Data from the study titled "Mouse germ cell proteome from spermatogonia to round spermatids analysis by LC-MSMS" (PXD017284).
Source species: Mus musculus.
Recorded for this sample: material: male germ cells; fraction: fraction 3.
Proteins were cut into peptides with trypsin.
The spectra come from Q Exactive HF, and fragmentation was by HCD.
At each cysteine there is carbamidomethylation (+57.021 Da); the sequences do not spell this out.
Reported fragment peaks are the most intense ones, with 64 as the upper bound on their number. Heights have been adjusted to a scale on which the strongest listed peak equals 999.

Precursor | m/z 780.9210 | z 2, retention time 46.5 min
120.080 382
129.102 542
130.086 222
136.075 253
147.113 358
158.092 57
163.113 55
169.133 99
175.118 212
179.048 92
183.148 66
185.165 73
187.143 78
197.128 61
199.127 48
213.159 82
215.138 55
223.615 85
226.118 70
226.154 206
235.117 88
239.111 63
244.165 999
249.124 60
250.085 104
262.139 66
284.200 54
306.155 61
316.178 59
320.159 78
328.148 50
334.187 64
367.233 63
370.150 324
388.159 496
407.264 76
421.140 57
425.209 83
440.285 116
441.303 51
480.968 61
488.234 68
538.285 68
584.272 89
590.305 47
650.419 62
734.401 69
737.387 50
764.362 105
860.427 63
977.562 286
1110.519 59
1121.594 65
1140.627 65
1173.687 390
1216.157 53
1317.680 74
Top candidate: SYHPVPTEPLPVPK, fairly high
Theoretical neutral mass: 1559.8348 Da
Intensity explained: 65%
Bond coverage: 6 of 13
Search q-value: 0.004
Protein: Anaphase-promoting complex subunit 1 (Anapc1, P53995)
Residues: 1091-1104
Organism: Mus musculus
What each peak is: y1-H2O 129.102, y1-NH3 130.086, immonium Y 136.075, y1 147.113, int. PV-CO 169.133, int. PV 197.128, y2-H2O 226.154, int. HP 235.117, y2 244.165, int. PTE 328.148, int. HPV 334.187, b3-H2O 370.150, b3 388.159, int. PLPV 407.264, y4 440.285, int. PTEPL 538.285, b5 584.272, y6 650.419, b7-H2O 764.362, y9 977.562, y11 1173.687, b12 1317.680